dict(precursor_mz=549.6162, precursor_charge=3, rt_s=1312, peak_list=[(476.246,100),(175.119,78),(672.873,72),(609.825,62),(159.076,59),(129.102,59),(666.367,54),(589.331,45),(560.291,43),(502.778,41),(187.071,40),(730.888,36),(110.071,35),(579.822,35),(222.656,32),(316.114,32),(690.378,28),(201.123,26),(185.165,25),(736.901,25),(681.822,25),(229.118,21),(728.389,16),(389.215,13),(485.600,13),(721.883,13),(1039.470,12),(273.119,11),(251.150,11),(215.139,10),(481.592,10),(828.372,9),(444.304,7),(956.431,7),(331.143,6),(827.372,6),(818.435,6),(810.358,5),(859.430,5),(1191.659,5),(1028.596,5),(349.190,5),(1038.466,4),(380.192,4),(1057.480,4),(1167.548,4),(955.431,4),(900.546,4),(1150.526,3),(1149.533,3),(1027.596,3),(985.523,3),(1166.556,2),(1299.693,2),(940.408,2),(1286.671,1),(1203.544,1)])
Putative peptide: DAELVDKSETDLRR (confidence 99%)
Modifications: none
Monoisotopic mass: 1645.8271 Da
Error: -0.2 ppm
Backbone bonds with an ion: 7 of 13
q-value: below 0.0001
From protein: Chromodomain-helicase-DNA-binding protein 1 (CHD1, O14646)
Organism: Homo sapiens
Neutral mass: 1645.827 Da
Peaks accounted for: 159.076 [a2]; 175.119 [y1]; 187.071 [b2]; 201.123 [internal DL-CO]; 222.656 [y3++]; 229.118 [internal DL]; 316.114 [b3]; 444.304 [y3]; 502.778 [y8++]; 560.291 [y9++]; 609.825 [y10++]; 666.367 [y11++]; 721.883 [y12-H2O++]; 730.888 [y12++]; 859.430 [y7-NH3]; 1203.544 [b11]

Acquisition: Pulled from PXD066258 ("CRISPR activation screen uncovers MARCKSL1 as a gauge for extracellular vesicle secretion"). This sample is of Homo sapiens origin. The study asks how cells balance plasma membrane budding and late endosome fusion in extracellular vesicle release, following up a CRISPRa screen that identified MARCKSL1 as a regulator of CD63 surface display. These runs are gel bands from TurboID proximity biotinylation pull-downs used to find MARCKSL1 interaction partners in human cells. Proteins were digested with trypsin. Which fragmentation method? HCD.